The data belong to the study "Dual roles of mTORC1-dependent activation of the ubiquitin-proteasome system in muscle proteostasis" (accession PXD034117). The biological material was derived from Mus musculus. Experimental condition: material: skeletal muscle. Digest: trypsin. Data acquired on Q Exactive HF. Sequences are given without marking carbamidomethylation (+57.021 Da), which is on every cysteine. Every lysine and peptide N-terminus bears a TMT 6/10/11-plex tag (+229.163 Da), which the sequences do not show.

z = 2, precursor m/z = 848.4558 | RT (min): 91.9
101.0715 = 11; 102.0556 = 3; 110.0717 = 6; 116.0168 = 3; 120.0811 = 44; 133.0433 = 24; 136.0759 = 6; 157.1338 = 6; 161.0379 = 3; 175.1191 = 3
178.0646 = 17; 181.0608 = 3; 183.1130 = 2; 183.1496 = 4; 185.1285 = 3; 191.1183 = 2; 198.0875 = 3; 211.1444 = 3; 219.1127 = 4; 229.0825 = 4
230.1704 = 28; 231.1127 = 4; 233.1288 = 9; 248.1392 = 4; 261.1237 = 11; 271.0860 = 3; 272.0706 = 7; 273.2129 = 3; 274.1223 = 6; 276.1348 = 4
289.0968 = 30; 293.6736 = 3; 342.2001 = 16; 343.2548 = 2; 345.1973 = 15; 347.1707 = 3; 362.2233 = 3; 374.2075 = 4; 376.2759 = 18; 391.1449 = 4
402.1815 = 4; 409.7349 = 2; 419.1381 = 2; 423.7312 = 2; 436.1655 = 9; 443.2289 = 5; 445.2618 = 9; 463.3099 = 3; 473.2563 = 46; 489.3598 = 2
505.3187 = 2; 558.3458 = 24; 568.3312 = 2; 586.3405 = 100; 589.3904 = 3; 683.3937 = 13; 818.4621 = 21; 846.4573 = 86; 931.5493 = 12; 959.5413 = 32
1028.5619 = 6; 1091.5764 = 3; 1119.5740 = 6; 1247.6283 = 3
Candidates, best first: {"DQLPYICQFAIV": "99%"}
Molecular formula: C76[13C]4H123N16[15N]O21S | Theoretical neutral mass: 1694.8905 Da | Error: +3.9 ppm | From protein: Tetranectin (Clec3b, P43025) | Position in protein: 191-202 | Species: Mus musculus | Precursor neutral mass: 1694.897 Da
Labelled peaks: 345.1973 is b1; 473.2563 is b2; 586.3405 is b3; 683.3937 is b4; 846.4573 is b5; 959.5413 is b6; 1119.5740 is b7; 1247.6283 is b8; 568.3312 is b3-H2O; 445.2618 is a2; 558.3458 is a3; 818.4621 is a5; 931.5493 is a6; 1091.5764 is a7; 157.1338 is AI-CO internal; 183.1496 is LP-CO internal; 185.1285 is AI internal; 191.1183 is FA-CO internal; 211.1444 is LP internal; 219.1127 is FA internal; 233.1288 is PY-CO internal; 248.1392 is QF-CO internal; 261.1237 is PY internal; 274.1223 is IC internal; 276.1348 is QF internal; 289.0968 is CQ internal; 347.1707 is QFA internal; 374.2075 is LPY internal; 402.1815 is ICQ internal; 436.1655 is CQF internal; 101.0715 is imm. Q; 120.0811 is imm. F; 133.0433 is imm. C(cam); 136.0759 is imm. Y; 230.1704 is whole tag